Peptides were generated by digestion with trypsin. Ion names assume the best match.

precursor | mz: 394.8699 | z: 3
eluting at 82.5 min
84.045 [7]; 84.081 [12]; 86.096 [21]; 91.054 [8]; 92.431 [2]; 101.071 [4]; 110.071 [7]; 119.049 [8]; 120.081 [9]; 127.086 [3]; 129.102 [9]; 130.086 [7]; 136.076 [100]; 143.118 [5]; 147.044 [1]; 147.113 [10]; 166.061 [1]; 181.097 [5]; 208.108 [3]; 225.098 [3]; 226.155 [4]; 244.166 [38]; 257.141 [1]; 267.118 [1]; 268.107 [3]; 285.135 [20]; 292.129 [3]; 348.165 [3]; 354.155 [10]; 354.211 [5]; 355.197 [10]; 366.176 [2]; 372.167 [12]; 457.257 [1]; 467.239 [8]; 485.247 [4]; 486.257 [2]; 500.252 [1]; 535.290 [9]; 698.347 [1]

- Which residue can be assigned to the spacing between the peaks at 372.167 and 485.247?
  The gap equals 113.080 and corresponds to leucine or isoleucine (L/I), which has a residue mass of 113.084.

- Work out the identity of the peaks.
  147.113 y1; 244.166 y2; 535.290 y4; 698.347 y5; 285.135 b2; 372.167 b3; 485.247 b4; 129.102 y1-H2O; 130.086 y1-NH3; 226.155 y2-H2O; 354.211 y3-H2O; 355.197 y3-NH3; 354.155 b3-H2O; 467.239 b4-H2O; 257.141 a2; 457.257 a4; 225.098 HS internal; 292.129 YQ internal; 84.045 imm Q-NH3; 84.081 imm K-NH3; 86.096 imm L/I; 101.071 imm Q; 110.071 imm H; 120.081 imm F; 136.076 imm Y

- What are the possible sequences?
  1. FHSLYYQPK (prob. 0.99)